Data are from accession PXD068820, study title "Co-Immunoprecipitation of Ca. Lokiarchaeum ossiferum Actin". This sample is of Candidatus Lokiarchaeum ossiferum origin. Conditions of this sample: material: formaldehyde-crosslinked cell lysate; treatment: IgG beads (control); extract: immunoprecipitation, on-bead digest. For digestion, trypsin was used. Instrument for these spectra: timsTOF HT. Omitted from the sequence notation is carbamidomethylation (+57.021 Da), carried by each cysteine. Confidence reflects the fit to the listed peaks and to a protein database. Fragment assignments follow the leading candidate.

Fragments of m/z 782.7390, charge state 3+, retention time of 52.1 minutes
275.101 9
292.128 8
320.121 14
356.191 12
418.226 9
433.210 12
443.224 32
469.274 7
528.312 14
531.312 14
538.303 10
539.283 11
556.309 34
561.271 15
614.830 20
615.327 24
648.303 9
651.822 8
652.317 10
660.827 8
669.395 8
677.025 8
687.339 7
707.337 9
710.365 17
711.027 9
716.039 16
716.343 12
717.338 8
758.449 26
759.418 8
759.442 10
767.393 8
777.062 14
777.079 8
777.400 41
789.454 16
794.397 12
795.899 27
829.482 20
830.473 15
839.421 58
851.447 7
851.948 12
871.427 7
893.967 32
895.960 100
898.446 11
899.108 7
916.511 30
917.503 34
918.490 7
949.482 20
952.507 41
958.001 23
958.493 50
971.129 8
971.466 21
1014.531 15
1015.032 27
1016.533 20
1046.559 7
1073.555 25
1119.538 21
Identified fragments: internal-INQ = 356.191, internal-DAFV = 433.210, b4+ = 443.224, a5+ = 528.312, b5-H2O+ = 538.303, b5-NH3+ = 539.283, b5+ = 556.309, b6+ = 669.395, y20+++ = 716.039, y14++ = 767.393, prec-NH3+++ = 777.062, y7+ = 789.454, y15++ = 795.899, y16++ = 839.421, y17++ = 895.960, y18++ = 952.507, y19++ = 1016.533, y20++ = 1073.555
Putative IDs: {"SINQIISGEMNNAGKPDAFVLK": "90%"}
Precursor error: -4.2 ppm
Intensity explained: 39%
Protein match: RNA polymerase-associated protein RapA (NEF87_000478, A0ABY6HLL0)
Position in protein: 868-889
Protein's organism: Candidatus Lokiarchaeum
Precursor neutral mass: 2345.195 Da
Residues whose order the peaks leave open: S1-I2, E9-K15, P16-K22